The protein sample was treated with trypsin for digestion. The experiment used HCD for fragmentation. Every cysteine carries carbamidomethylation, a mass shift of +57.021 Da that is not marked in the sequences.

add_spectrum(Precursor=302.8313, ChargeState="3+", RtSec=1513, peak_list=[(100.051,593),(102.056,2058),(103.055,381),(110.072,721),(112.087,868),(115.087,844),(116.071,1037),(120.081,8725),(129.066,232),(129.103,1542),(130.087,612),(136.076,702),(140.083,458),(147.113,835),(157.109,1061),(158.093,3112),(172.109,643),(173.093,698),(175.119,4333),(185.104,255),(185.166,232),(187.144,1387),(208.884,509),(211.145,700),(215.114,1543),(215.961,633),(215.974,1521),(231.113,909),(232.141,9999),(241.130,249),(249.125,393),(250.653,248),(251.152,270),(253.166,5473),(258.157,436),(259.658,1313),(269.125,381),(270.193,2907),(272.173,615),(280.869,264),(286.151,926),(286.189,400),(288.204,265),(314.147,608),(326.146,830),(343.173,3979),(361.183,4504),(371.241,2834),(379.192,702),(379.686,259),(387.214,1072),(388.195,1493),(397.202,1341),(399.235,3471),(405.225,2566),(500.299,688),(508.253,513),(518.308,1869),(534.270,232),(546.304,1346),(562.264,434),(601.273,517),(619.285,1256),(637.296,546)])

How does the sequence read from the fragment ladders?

Precursor neutral mass is 905.472 Da (m/z 302.8313, charge state 3+).

y series | from C-terminus | start H2O + H+ (19.018):
y1 175.119: +156.101 = R
y2 232.141: +57.022 = G
y3 361.183: +129.042 = E
y4 508.253: +147.070 = F
y5 637.296: +129.043 = E
Last y ion to whole peptide (MH+): 269.18 = possibly L/I + R (order not shown)

b ions in order from the N-terminus, measured from a proton (1.007):
b2 270.193: +269.186 = possibly L/I + R (order not shown)
b3 399.235: +129.042 = E
b4 546.304: +147.069 = F
The whole peptide (MH+ - H2O) lies 342.16 above the last b ion, matching possibly R + W (order not shown)

Result: [269.186 Da]EFEGR, incomplete where a mass is shown.

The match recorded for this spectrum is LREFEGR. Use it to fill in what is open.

269.186: LR, 269.185 by calculation
Calculated mass 905.472 Da; observed 905.472 Da.

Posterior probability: 0.99
Ions assigned: {"Imm-E": 102.06, "Imm-R-NH3": 112.09, "Imm-F": 120.08, "y1-H2O": 157.11, "y1-NH3": 158.09, "y1": 175.12, "y2-NH3": 215.11, "y2": 232.14, "b2-NH3": 253.17, "internal RE-CO": 258.16, "b2": 270.19, "internal RE": 286.15, "y3-H2O": 343.17, "y3": 361.18, "a3": 371.24, "y6-H2O++": 388.20, "y6++": 397.20, "b3": 399.24, "y4": 508.25, "a4": 518.31, "b4": 546.30, "internal REFE": 562.26, "y5-H2O": 619.29, "y5": 637.30}